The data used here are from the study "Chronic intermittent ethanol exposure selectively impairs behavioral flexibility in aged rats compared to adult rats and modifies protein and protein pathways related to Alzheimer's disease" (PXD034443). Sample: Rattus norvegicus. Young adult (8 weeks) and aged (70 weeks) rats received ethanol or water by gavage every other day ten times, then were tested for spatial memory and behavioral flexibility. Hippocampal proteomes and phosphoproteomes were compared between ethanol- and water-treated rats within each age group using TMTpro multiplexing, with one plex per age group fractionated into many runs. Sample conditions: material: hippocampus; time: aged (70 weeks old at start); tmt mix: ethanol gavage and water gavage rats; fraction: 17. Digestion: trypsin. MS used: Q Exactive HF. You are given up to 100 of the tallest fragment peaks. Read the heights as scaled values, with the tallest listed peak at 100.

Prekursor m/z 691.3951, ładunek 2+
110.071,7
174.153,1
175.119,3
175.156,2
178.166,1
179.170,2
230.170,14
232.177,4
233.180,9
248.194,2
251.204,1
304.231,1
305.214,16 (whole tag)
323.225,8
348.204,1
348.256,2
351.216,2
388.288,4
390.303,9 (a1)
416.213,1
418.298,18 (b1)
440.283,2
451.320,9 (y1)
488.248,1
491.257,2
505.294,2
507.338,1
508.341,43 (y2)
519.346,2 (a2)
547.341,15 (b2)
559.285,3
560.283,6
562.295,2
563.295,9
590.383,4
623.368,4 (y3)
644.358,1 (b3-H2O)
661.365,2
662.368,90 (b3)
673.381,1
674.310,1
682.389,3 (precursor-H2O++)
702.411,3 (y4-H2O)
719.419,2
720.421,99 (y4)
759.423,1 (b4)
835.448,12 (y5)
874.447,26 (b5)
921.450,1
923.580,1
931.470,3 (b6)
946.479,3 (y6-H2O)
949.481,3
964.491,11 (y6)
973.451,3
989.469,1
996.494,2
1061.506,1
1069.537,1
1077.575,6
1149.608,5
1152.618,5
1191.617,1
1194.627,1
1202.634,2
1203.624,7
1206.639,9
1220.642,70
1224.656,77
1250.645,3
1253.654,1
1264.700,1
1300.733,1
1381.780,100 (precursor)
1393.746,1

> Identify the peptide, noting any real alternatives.
[TMTpro]-LEDPDGK[TMTpro]
Assignment confidence: 99%

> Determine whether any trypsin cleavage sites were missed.
Zero.

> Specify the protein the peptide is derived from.
Erythroid transcription factor (Gata1, P43429), residues 121 to 127; the same sequence is also encoded elsewhere (other genes: 2).